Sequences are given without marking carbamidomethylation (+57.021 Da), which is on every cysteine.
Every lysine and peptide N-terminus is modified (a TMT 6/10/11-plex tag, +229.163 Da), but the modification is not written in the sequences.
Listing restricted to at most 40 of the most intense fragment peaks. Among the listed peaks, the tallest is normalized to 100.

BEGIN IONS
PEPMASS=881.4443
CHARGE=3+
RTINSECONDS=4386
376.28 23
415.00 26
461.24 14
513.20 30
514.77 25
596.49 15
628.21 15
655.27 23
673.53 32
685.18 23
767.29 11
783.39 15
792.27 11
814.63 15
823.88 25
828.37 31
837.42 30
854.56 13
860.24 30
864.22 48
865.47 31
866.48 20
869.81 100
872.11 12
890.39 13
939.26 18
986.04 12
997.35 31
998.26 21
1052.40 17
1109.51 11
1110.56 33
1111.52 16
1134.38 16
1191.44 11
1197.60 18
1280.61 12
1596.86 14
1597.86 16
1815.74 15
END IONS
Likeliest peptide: YFDQVDISNGLDW[Dioxidation]SLDHK
Chance of being right: 85%
Runners-up: another sequence or form, probability 15%
Formula: C113[13C]8H178N26[15N]2O38
Mass error: +1.7 ppm
Matched intensity: 59%
Bonds covered: 12 of 17
Species: Mus musculus
Measured neutral mass: 2641.311 Da
Interpreted peaks:
376.28 → y1
415.00 → y5++
513.20 → y2
628.21 → y3
655.27 → b3
685.18 → b10++
767.29 → y11++
783.39 → b4
814.63 → y12-H2O++
823.88 → y12++
828.37 → y5
864.22 → b5-H2O
865.47 → b5-NH3
866.48 → b5-NH3 iso1
872.11 → y13-H2O++
997.35 → b6
998.26 → b6 iso1
1052.40 → y16++
1110.56 → b7
1111.52 → b7 iso1
1134.38 → b17++
1197.60 → b8
1596.86 → b12
1597.86 → b12 iso1

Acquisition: The origin of the sample is Mus musculus. Protein digestion was performed with trypsin. Spectra were acquired by CID fragmentation; the instrument was Orbitrap Fusion Lumos. Fragments were measured at unit resolution, so match them within 0.5 m/z.